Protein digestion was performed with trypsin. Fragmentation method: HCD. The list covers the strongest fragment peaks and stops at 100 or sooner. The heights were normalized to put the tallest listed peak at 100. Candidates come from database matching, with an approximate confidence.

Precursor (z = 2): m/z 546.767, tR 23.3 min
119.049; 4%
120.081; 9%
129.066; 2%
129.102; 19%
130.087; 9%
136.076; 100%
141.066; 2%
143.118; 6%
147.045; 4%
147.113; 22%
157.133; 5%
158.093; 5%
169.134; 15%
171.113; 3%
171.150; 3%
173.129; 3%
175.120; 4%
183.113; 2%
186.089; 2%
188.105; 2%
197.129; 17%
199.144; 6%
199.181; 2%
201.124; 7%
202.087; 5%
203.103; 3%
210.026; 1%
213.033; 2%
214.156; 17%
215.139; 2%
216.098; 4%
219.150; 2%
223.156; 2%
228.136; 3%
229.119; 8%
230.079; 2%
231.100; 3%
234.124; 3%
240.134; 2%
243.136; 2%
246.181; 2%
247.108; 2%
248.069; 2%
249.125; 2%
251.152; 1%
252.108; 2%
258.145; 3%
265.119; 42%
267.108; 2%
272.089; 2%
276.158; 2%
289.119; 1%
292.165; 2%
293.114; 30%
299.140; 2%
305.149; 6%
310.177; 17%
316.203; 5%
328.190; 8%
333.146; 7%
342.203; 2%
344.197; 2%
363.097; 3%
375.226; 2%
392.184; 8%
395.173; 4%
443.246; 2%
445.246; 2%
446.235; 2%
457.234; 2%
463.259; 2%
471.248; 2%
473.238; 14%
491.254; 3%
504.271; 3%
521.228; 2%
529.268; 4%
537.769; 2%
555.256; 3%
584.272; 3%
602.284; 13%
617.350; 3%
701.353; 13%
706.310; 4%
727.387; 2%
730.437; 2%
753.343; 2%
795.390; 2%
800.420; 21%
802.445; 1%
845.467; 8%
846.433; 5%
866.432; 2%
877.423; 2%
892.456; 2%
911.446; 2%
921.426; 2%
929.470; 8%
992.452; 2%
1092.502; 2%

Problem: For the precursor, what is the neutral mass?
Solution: From (m/z − 1.00728) × 2 we get 1091.519 Da.

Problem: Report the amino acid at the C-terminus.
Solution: Lysine, symbol K.

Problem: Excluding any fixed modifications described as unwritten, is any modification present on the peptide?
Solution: No modifications to list.

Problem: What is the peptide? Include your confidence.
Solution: YEVVEYYK (0.99)

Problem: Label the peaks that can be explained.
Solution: 147.113 (y1+ +K), 310.177 (y2+ +Y), 473.238 (y3+ +Y), 602.284 (y4+ +E), 701.353 (y5+ +V), 800.420 (y6+ +V), 929.470 (y7+ +E), 293.114 (b2+ +YE), 392.184 (b3+ +V), 491.254 (b4+ +V), 129.102 (y1-H2O+), 130.087 (y1-NH3+), 292.165 (y2-H2O+), 584.272 (y4-H2O+), 911.446 (y7-H2O+), 265.119 (a2+), 463.259 (a4+), 537.769 (prec-H2O++), 171.150 (internal VV-CO), 199.144 (internal VV), 201.124 (internal EV-CO), 229.119 (internal EV), 328.190 (internal EVV), 457.234 (internal EVVE), 136.076 (immonium Y)

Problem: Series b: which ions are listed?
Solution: b2, b3 and b4.